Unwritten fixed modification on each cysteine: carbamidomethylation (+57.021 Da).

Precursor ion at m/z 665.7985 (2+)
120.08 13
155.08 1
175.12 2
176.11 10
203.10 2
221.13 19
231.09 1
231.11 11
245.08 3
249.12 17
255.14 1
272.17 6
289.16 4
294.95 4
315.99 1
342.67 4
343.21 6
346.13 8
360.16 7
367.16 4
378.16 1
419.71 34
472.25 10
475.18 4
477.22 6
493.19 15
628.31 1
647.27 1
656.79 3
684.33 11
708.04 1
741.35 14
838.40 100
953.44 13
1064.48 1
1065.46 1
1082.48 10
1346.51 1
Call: FTEDPGPDEAPR
Conf.: firm
Mods: none
Molecular formula: C57H83N15O22
Calculated monoisotopic mass: 1329.5837 Da
Intensity explained: 93%
Fragment ions:
120.08 imm. F
155.08 internal PG
175.12 y1+
221.13 a2+
231.11 b2-H2O+
245.08 internal ED
249.12 b2+
255.14 y2-NH3+
272.17 y2+
342.67 y6++
343.21 y3+
346.13 internal TED
360.16 b3-H2O+
367.16 internal DPGP
378.16 b3+
419.71 y8++
472.25 y4+
475.18 b4-H2O+
477.22 y9++
493.19 b4+
647.27 b6+
656.79 prec-H2O++
684.33 y6+
741.35 y7+
838.40 y8+
953.44 y9+
1064.48 y10-H2O+
1065.46 y10-NH3+
1082.48 y10+

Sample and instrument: The biological source of the sample is Homo sapiens. The fragmentation method was HCD.